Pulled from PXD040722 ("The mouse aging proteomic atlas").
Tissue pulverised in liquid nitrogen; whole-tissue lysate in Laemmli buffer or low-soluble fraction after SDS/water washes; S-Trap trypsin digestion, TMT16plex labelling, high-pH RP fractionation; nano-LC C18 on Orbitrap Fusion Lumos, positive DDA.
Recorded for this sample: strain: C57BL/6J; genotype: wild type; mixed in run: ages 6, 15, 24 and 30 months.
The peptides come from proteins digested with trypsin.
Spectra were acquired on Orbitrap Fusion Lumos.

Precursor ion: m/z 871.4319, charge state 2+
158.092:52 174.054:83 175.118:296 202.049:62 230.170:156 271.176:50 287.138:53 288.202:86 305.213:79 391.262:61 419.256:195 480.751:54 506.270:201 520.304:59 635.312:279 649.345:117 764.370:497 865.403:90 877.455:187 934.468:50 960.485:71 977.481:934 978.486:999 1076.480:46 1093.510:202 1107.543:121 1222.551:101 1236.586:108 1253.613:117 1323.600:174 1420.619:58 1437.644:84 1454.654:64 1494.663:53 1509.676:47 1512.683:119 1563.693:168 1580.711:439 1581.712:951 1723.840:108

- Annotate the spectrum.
  158.092	y1-NH3
175.118	y1
271.176	y2-NH3
288.202	y2
305.213	cleaved tag
391.262	a1
419.256	b1
506.270	y3
520.304	b2
635.312	y4
649.345	b3
764.370	b4
865.403	y6
877.455	b5
960.485	b6-H2O
978.486	y7
1076.480	y8-NH3
1093.510	y8
1107.543	b7
1222.551	y9
1236.586	b8
1323.600	y10
1454.654	b9

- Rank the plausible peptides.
  1. (tmtpro)-NTEDLTEEW(diox)LR, 90%